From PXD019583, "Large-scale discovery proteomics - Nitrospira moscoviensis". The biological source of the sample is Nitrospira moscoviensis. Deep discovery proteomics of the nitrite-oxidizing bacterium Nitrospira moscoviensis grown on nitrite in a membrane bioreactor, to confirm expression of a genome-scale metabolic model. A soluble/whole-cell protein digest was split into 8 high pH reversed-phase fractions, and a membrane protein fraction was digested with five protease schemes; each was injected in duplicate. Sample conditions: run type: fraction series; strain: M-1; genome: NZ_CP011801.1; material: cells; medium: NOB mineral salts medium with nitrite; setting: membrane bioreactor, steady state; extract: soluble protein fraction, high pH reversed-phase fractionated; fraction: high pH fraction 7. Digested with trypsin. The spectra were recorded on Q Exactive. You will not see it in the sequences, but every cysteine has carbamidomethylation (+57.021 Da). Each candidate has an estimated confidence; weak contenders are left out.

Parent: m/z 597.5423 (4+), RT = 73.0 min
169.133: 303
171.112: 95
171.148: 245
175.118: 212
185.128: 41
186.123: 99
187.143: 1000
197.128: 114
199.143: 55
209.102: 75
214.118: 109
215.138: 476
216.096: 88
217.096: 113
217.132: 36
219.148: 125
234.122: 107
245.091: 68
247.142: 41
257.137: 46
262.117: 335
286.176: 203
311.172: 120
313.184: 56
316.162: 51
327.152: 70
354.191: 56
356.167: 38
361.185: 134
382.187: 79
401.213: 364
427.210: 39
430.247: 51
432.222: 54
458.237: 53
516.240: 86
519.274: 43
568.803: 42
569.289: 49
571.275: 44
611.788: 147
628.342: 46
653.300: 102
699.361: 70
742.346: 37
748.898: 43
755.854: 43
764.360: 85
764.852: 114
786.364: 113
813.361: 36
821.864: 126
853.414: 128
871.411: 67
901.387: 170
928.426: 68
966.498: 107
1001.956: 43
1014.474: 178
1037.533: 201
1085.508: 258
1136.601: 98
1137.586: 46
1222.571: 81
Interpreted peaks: 175.118 y1 +R; 571.275 y4 +CVH; 786.364 y6 +NT; 901.387 y7 +D; 1014.474 y8 +I; 1085.508 y9 +A; 1222.571 y10 +H; 611.788 y10^2; 764.360 y13^2 +GTF; 821.864 y14^2 +D; 871.411 y15^2 +V; 928.426 y16^2 +N; 1001.956 y17^2 +F; 215.138 b2 +TL; 286.176 b3 +A; 813.361 y14-17^2; 197.128 b2-18; 628.342 b6-18; 187.143 a2; 171.112 int. AV; 185.128 int. LA; 186.123 int. NV-28; 209.102 int. HA; 214.118 int. NV; 216.096 int. NT; 219.148 int. VF-28; 234.122 int. FN-28; 247.142 int. VF; 262.117 int. FN; 361.185 int. VFN; 432.222 int. AVFN
Rank 1: TLAVFNVDGTFHAIDNTCVHR
Chance of being right: 99%
Precursor mass error: -3.6 ppm
Bond coverage: 14 of 20
Residues whose order the peaks leave open: T1-L2, G9-F11, N16-T17, C18-H20